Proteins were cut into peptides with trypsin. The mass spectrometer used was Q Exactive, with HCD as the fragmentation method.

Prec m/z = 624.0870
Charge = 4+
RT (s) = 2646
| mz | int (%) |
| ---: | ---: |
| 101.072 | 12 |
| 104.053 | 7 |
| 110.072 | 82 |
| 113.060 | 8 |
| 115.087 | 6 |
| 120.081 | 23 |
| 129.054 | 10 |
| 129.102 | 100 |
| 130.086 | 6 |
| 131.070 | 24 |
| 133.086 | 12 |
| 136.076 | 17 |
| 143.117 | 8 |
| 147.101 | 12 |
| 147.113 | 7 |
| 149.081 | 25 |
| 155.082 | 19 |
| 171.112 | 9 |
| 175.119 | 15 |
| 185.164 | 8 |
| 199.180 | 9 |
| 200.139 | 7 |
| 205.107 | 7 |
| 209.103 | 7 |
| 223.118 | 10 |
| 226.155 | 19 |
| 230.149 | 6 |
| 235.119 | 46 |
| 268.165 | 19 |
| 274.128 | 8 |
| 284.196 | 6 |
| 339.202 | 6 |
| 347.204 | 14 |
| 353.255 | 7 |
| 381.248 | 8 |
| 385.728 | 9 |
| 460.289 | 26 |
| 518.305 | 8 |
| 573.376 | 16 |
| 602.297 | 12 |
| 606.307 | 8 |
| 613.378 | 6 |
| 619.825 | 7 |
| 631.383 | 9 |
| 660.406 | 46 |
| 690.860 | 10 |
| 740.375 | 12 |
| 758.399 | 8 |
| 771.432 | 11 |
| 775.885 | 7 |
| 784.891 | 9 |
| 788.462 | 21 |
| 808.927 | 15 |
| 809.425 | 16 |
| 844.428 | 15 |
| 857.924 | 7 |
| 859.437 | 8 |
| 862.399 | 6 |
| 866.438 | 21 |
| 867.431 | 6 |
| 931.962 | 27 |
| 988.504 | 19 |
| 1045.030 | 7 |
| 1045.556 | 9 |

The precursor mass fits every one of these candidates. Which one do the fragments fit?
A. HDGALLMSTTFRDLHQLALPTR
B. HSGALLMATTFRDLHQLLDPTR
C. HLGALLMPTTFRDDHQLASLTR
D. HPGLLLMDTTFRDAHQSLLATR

D.

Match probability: 0.90
Interpreted peaks:
ion	m/z
y1	175.119
y3	347.204
y4	460.289
y5	573.376
y6	660.406
y7	788.462
y13 2+	758.399
y14 2+	808.927
y15 2+	866.438
y16 2+	931.962
y17 2+	988.504
y18 2+	1045.030
b2	235.119
b5	518.305
b6	631.383
b14 2+	784.891
y7-NH3	771.432
y7-H2O 2+	385.728
y15-NH3 2+	857.924
b3-H2O	274.128
b6-H2O	613.378
b8-H2O	859.437
b13-H2O 2+	740.375
b14-H2O 2+	775.885
b15-H2O 2+	844.428
precursor-NH3 4+	619.825
GL-CO internal	143.117
PG internal	155.082
GL internal	171.112
AH internal	209.103
PGL internal	268.165
GLL internal	284.196
PGLL internal	381.248
imm Q	101.072
imm M	104.053
imm H	110.072
imm F	120.081
y14 2+ isotope	809.425